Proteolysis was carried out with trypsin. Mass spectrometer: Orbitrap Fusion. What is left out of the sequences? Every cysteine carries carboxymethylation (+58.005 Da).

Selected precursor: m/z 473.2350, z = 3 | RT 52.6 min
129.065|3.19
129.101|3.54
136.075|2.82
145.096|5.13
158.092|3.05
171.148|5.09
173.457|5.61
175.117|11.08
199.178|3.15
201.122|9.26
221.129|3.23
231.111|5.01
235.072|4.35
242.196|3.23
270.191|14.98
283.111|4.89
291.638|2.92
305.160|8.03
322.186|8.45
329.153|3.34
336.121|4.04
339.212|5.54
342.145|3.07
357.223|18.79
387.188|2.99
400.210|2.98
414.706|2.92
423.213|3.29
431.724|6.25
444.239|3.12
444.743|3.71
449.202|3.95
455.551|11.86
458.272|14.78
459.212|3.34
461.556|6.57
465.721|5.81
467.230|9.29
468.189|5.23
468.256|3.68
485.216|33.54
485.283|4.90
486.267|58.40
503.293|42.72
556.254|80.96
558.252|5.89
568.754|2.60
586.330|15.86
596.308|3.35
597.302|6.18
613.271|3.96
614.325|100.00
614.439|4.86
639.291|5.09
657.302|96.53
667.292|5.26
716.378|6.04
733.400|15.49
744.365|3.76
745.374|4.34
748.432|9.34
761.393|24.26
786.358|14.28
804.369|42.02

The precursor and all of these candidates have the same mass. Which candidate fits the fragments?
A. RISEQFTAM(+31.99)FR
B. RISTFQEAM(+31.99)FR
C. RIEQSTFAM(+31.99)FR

Chosen: A (RISEQFTAM(+31.99)FR). Matched b and y ions per candidate: 13 for A, 9 for B and 8 for C.

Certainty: highly likely, 90%
Peak assignments: y1-NH3 at 158.092 | y1 at 175.117 | int. IS at 201.122 | a2 at 242.196 | b2 at 270.191 | y2-NH3 at 305.160 | y2 at 322.186 | y5 2+ at 329.153 | int. TAM(+31.99) at 336.121 | b3-H2O at 339.212 | b3 at 357.223 | b7-NH3 2+ at 423.213 | b7 2+ at 431.724 | a4 at 458.272 | parent-H2O 3+ at 467.230 | y3-NH3 at 468.189 | b4-H2O at 468.256 | y3 at 485.216 | b4 at 486.267 | y4 at 556.254 | a5 at 586.330 | b5-H2O at 596.308 | b5-NH3 at 597.302 | b5 at 614.325 | y5-H2O at 639.291 | y5 at 657.302 | a6 at 733.400 | b6-NH3 at 744.365 | b6 at 761.393 | y6-H2O at 786.358 | y6 at 804.369